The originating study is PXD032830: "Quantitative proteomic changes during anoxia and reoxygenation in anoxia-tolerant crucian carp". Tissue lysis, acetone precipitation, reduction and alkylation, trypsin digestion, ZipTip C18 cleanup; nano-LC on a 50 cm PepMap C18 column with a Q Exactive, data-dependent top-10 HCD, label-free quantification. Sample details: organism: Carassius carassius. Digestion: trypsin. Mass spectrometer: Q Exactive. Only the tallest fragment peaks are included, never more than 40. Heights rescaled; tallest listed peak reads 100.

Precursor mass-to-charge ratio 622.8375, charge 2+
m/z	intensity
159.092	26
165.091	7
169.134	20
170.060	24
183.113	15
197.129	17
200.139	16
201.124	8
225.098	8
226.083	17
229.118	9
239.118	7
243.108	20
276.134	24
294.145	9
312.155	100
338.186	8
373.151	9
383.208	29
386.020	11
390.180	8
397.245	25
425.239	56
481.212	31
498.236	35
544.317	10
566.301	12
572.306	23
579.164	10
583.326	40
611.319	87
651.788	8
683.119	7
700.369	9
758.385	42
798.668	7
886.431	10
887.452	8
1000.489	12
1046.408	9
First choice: WPVDLFQNLL
Posterior probability: 0.99
Elemental formula: C61H89N13O15; Monoisotopic mass: 1243.6601 Da; Precursor error: +0.3 ppm; Backbone bonds with an ion: 5 of 9
Assignments: 159.09 -> imm W; 312.16 -> internal PVD; 383.21 -> b(3); 390.18 -> internal FQN; 425.24 -> internal PVDL; 498.24 -> b(4); 572.31 -> internal PVDLF; 583.33 -> a(5); 611.32 -> b(5); 700.37 -> internal PVDLFQ; 758.39 -> b(6); 1000.49 -> b(8)